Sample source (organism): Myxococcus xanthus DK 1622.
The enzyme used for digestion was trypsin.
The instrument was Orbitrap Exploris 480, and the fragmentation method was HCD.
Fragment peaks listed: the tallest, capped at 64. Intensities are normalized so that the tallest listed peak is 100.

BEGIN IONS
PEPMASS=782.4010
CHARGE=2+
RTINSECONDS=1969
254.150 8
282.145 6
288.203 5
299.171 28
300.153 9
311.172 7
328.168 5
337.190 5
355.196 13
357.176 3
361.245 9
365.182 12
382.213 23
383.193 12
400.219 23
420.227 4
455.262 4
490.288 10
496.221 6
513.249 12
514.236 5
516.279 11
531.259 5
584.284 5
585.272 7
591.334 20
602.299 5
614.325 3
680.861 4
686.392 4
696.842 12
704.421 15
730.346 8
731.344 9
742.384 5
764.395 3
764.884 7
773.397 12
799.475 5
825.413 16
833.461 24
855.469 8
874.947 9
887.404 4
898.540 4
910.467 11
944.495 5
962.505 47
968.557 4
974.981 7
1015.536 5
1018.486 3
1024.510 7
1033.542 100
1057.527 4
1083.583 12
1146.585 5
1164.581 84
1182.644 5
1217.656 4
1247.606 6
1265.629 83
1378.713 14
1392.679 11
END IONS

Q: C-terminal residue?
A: Lysine, K.

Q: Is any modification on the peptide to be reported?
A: No modification to report.

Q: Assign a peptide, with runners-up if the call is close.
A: ANLTMAEELTELTK
Est. probability: 99%

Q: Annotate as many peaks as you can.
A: 361.245: y3, 490.288: y4, 591.334: y5, 704.421: y6, 833.461: y7, 962.505: y8, 1033.542: y9, 1164.581: y10, 1265.629: y11, 1378.713: y12, 299.171: b3, 400.219: b4, 531.259: b5, 602.299: b6, 731.344: b7, 944.495: y8-H2O, 1015.536: y9-H2O, 680.861: y12-H2O^2, 282.145: b3-NH3, 382.213: b4-H2O, 383.193: b4-NH3, 513.249: b5-H2O, 514.236: b5-NH3, 584.284: b6-H2O, 585.272: b6-NH3, 773.397: precursor-H2O^2

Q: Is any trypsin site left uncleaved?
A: None.

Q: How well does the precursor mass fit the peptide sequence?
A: Calculated m/z 782.4004 implies an error of +0.8 ppm.